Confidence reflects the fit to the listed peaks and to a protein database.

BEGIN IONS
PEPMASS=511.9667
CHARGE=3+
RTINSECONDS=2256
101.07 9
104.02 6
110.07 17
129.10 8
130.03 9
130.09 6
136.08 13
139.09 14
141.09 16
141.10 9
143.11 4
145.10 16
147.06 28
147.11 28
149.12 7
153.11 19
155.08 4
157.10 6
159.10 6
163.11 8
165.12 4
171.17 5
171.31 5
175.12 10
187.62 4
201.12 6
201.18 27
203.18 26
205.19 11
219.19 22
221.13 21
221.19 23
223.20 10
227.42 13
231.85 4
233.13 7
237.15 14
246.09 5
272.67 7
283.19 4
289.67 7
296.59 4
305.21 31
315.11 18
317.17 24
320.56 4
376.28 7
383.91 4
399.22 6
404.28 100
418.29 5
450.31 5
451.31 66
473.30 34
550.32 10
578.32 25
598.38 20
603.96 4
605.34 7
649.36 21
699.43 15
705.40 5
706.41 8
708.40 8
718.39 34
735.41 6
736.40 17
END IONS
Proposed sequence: [+304.2054]-VC[+71.0371]ASVTFK[+304.2054]
Estimated probability: 0.90
Mods: an iTRAQ 8-plex tag on the N-terminus, propionamide on C2 and an iTRAQ 8-plex tag on K8; Formula: C55[13C]14H116N16[15N]2O18S; Calculated monoisotopic mass: 1532.8846 Da; Error: -4.1 ppm; Share of listed intensity explained: 36%; Cleavages seen: 7 of 7; Protein's organism: Capra hircus; Measured neutral mass: 1532.878 Da; Residues the ladder does not order: none
Assigned peaks: {"404.28": "b(1)", "451.31": "y(1)", "718.39": "b(4)-H2O", "305.21": "cleaved tag", "578.32": "b(2)", "649.36": "b(3)", "598.38": "y(2)", "736.40": "b(4)", "699.43": "y(3)", "550.32": "a(2)", "376.28": "a(1)"}

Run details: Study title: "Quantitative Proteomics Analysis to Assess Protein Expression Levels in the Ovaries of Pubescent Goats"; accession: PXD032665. Sample from Capra hircus. Experimental condition: strain: Anhui white goat; material: ovary; itraq mix: prepubertal and pubertal ovaries. The sample was digested using trypsin. Spectrometer: Q Exactive HF.